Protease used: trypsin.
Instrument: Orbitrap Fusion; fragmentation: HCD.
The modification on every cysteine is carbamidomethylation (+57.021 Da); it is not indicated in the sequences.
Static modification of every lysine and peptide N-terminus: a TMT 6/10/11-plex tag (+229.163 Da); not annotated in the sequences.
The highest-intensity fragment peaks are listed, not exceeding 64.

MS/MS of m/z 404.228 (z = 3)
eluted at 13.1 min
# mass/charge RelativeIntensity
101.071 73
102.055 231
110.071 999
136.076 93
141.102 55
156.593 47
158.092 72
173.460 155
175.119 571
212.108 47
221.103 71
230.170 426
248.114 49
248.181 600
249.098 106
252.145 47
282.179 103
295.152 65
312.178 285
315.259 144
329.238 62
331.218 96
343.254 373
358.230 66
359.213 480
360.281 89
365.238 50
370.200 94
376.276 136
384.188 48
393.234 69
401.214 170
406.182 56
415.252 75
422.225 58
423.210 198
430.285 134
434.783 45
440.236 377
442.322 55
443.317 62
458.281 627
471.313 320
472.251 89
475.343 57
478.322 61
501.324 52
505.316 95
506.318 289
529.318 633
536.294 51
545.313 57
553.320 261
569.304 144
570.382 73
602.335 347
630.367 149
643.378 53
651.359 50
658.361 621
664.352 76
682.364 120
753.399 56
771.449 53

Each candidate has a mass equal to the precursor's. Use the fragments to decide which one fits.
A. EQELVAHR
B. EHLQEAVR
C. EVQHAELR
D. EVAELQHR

EVAELQHR, listed as D. Matched b and y ions by option: 4 for A, 3 for B, 4 for C and 12 for D.

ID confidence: 0.99
Interpreted peaks:
101.071,imm(Q)
102.055,imm(E)
110.071,imm(H)
156.593,y2++
158.092,y1-NH3
175.119,y1
212.108,y3-NH3++
230.170,whole tag
295.152,y2-NH3
312.178,y2
331.218,a1
359.213,b1
422.225,y3-H2O
423.210,y3-NH3
430.285,a2
440.236,y3
458.281,b2
501.324,a3
529.318,b3
536.294,y4-NH3
553.320,y4
630.367,a4
658.361,b4
664.352,y5-H2O
682.364,y5
753.399,y6
771.449,b5